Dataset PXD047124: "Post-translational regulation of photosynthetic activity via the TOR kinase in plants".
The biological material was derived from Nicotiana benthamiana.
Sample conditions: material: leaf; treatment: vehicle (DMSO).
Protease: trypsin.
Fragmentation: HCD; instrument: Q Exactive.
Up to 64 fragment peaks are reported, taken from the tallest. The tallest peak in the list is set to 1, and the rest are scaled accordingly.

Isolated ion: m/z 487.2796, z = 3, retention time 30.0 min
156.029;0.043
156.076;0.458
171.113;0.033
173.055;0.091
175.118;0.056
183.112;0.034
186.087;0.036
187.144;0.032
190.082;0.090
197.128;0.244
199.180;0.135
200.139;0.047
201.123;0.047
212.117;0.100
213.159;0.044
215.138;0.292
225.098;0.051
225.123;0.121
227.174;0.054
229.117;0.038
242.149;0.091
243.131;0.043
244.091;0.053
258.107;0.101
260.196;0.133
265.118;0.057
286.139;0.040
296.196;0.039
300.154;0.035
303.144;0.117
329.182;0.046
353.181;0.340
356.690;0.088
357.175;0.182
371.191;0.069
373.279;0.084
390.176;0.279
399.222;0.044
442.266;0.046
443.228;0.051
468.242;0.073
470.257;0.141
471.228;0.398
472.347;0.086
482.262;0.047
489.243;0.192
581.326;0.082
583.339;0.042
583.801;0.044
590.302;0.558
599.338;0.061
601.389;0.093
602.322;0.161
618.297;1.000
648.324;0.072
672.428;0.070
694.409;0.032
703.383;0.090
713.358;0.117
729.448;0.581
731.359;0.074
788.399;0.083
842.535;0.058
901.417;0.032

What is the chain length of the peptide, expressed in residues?
A total of 14 residues.

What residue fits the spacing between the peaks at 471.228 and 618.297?
They sit 147.069 apart, and that matches phenylalanine (F) (residue mass 147.068).

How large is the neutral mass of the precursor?
It comes to 1458.817 Da, via (m/z − 1.00728) × 3.

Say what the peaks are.
y2 (260.196), y3 (373.279), y3^2 (187.144), y4 (472.347), y5 (601.389), y6 (672.428), y7 (729.448), y8 (842.535), b5 (471.228), b6 (618.297), b8 (788.399), a6 (590.302), internal LGA (242.149), internal EGG (244.091), internal AEG (258.107), internal AEV (300.154), internal GAEV (357.175), internal LGAE (371.191)

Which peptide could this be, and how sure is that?
RAEGGFLGAEVILK
Posterior probability: 99%

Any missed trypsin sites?
Uncut after R1; total 1.